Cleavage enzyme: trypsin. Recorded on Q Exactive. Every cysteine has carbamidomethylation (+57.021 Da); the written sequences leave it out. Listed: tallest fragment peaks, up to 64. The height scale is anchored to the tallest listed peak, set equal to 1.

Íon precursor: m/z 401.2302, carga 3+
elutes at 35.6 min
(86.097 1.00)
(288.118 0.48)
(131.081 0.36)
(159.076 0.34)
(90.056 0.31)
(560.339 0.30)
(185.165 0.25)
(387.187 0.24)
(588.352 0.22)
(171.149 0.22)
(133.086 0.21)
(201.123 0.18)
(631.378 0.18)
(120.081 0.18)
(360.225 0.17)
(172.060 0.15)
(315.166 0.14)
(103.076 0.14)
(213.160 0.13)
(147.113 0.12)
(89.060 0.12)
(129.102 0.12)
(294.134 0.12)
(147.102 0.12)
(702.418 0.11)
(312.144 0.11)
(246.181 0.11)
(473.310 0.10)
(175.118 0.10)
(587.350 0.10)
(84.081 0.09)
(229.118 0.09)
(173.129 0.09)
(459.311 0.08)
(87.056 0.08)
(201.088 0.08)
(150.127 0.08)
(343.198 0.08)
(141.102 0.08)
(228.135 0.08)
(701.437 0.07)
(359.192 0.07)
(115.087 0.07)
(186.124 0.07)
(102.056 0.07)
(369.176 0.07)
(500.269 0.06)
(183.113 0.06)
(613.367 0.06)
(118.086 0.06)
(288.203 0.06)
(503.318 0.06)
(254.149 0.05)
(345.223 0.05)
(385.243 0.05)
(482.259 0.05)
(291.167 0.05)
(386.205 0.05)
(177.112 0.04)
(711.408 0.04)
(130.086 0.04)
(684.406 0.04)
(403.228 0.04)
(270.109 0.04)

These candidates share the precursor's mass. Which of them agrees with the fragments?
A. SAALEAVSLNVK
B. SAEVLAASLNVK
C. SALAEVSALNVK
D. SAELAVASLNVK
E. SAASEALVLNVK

Choice B (SAEVLAASLNVK).

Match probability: 99%
Peak assignments:
| m/z | ion |
|---|---|
| 84.081 | Imm-K-NH3 |
| 86.097 | Imm-L/I |
| 87.056 | Imm-N |
| 102.056 | Imm-E |
| 129.102 | y(1)-H2O |
| 130.086 | y(1)-NH3 |
| 131.081 | a(2) |
| 147.113 | y(1) |
| 159.076 | b(2) |
| 173.129 | SL-CO internal |
| 183.113 | SL-H2O internal |
| 185.165 | VL-CO internal |
| 201.088 | AE internal |
| 201.123 | SL internal |
| 213.160 | VL internal |
| 228.135 | LN internal |
| 229.118 | EV internal |
| 246.181 | y(2) |
| 270.109 | b(3)-H2O |
| 288.118 | b(3) |
| 315.166 | SLN internal |
| 343.198 | y(3)-NH3 |
| 359.192 | a(4) |
| 360.225 | y(3) |
| 369.176 | b(4)-H2O |
| 386.205 | ASLN internal |
| 387.187 | b(4) |
| 473.310 | y(4) |
| 482.259 | b(5)-H2O |
| 500.269 | b(5) |
| 560.339 | y(5) |
| 613.367 | y(6)-H2O |
| 631.378 | y(6) |
| 684.406 | y(7)-H2O |
| 702.418 | y(7) |